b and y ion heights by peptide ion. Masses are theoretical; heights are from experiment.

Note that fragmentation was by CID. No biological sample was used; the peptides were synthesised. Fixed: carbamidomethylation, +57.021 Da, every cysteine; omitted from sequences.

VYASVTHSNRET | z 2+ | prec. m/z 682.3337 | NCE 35
263.139 150 b2
334.176 70 b3
372.175 30 y6(2+)
405.209 60 y3
421.208 70 b4
422.699 110 y7(2+)
472.233 50 y8(2+)
515.749 320 y9(2+)
519.252 150 y4
520.277 80 b5
551.268 669 y10(2+)
558.283 240 b10(2+)
606.284 460 y5
621.324 40 b6
622.805 999 b11(2+)
632.799 360 y11(2+)
743.343 509 y6
758.383 140 b7
844.391 969 y7
845.415 390 b8
943.459 180 y8
959.458 30 b9
1030.491 260 y9
1101.528 250 y10
1115.559 10 b10

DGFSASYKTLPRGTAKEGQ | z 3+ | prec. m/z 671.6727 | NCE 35
320.124 40 b3
407.156 10 b4
461.235 20 y4
472.251 70 y9(2+)
478.193 10 b5
528.793 70 y10(2+)
535.761 10 b10(2+)
565.225 470 b6
579.317 200 y11(2+)
584.288 40 b11(2+)
633.320 939 y6
643.365 230 y12(2+)
662.338 70 b12(2+)
690.342 30 y7
724.896 270 y13(2+)
728.289 10 b7
768.412 679 y14(2+)
776.891 50 b15(2+)
803.931 430 y15(2+)
840.939 80 b16(2+)
846.443 10 y8
847.447 999 y16(2+)
856.384 20 b8
905.460 80 b17(2+)
920.981 40 y17(2+)
933.971 160 b18(2+)
943.496 110 y9
949.492 20 y18(2+)
957.431 20 b9
1070.515 30 b10
1157.627 40 y11

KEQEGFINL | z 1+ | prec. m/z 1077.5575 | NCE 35
359.229 10 y3
386.203 20 b3
515.246 150 b4
563.319 20 y5
572.267 60 b5
692.361 40 y6
719.336 320 b6
820.420 110 y7
832.420 999 b7
946.463 589 b8
949.463 80 y8

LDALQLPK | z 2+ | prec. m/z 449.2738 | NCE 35
147.113 30 y1
229.118 490 b2
244.166 260 y2
300.155 190 b3
335.218 40 y6(2+)
357.250 220 y3
392.732 30 y7(2+)
413.239 110 b4
485.308 350 y4
541.298 100 b5
598.392 240 y5
654.382 140 b6
669.429 999 y6
751.435 30 b7
784.456 230 y7

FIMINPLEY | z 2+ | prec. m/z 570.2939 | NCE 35
182.081 270 y1
261.160 40 b2
311.124 100 y2
392.200 70 b3
424.208 10 y3
505.284 370 b4
521.261 609 y4
619.327 529 b5
635.304 340 y5
716.380 30 b6
748.388 40 y6
829.464 300 b7
879.428 50 y7
958.507 999 b8

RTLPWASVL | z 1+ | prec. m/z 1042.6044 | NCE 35
371.240 110 b3
389.239 20 y4
468.293 50 b4
575.319 20 y5
654.372 280 b5
672.372 340 y6
725.409 160 b6
785.456 230 y7
812.441 310 b7
886.503 20 y8
911.510 999 b8

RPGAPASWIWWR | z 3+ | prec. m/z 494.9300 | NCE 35
175.119 20 y1
274.142 60 y3(2+)
319.174 30 b7(2+)
330.684 190 y4(2+)
361.198 150 y2
382.220 30 b4
412.214 320 b8(2+)
423.724 180 y5(2+)
467.240 110 y6(2+)
468.756 949 b9(2+)
479.272 10 b5
547.278 999 y3
550.310 60 b6
551.285 30 y8(2+)
561.796 250 b10(2+)
615.314 10 y10(2+)
637.342 90 b7
654.835 40 b11(2+)
660.362 280 y4
823.421 170 b8
846.441 20 y5
936.505 30 b9

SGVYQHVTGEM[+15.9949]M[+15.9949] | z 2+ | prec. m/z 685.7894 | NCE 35
244.129 50 b3
313.089 420 y2
407.193 40 b4
442.131 50 y3
465.227 20 b9(2+)
482.697 30 y8(2+)
499.153 529 y4
529.749 20 b10(2+)
535.251 60 b5
564.228 310 y9(2+)
600.200 390 y5
603.266 170 b11(2+)
613.763 70 y10(2+)
642.273 130 y11(2+)
672.310 90 b6
699.269 100 y6
771.378 450 b7
836.328 200 y7
872.426 999 b8
929.448 170 b9
964.386 100 y8
1058.490 659 b10
1127.450 160 y9
1205.526 370 b11

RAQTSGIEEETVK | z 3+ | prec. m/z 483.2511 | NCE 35
147.113 30 y1
228.146 20 b2
246.181 50 y2
272.646 40 b5(2+)
301.156 60 b6(2+)
303.161 20 y5(2+)
347.229 60 y3
356.204 50 b3
357.698 500 b7(2+)
367.682 230 y6(2+)
422.220 300 b8(2+)
424.224 180 y7(2+)
452.735 230 y8(2+)
457.252 60 b4
476.271 110 y4
496.251 20 y9(2+)
544.284 190 b5
546.775 20 y10(2+)
551.262 70 b10(2+)
601.305 819 b6
605.314 400 y5
610.804 10 y11(2+)
651.320 110 b12(2+)
714.389 230 b7
734.357 999 y6
843.432 20 b8
847.441 40 y7
904.462 90 y8